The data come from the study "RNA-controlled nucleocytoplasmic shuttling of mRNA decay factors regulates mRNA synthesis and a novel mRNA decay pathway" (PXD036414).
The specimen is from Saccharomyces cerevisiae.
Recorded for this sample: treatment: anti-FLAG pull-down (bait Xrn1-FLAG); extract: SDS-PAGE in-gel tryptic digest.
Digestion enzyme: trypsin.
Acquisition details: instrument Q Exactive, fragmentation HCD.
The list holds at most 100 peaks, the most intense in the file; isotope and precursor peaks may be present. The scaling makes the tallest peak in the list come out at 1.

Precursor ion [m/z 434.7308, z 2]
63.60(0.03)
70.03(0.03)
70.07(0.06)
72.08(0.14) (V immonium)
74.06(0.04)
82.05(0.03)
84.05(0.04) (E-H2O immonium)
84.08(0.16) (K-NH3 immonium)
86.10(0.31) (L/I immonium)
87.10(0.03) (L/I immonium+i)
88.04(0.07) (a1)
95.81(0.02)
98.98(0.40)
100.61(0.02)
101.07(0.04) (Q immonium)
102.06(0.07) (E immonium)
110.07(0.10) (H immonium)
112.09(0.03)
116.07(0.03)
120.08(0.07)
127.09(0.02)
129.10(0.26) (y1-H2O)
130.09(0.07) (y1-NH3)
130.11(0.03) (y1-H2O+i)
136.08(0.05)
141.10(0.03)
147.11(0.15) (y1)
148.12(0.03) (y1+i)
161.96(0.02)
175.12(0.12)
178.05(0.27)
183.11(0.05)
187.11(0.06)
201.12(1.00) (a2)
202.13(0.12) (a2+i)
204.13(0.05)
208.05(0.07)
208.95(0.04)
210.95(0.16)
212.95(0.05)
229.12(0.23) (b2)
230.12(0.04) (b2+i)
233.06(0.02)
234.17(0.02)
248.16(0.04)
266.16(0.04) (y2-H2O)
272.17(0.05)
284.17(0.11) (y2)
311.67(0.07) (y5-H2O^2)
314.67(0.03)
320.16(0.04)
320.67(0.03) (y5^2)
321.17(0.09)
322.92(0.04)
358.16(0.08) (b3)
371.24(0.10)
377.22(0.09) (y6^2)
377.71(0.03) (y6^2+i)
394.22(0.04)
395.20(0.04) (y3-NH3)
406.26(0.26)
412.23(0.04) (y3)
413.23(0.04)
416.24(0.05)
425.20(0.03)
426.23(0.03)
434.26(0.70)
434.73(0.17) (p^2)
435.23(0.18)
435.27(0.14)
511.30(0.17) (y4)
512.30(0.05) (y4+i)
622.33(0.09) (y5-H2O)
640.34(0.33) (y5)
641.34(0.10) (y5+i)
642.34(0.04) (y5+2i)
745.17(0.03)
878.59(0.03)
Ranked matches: {"DLEVQHK": "high, 99%"}
PTMs: none; Chemical formula: C37H61N11O13; Mass error: +2.3 ppm; Bond coverage: 6 of 6; Source protein: Pre-rRNA-processing protein ESF1 (ESF1, Q06344); Residues: 44-50; Organism: Saccharomyces cerevisiae; Observed mass: 867.447 Da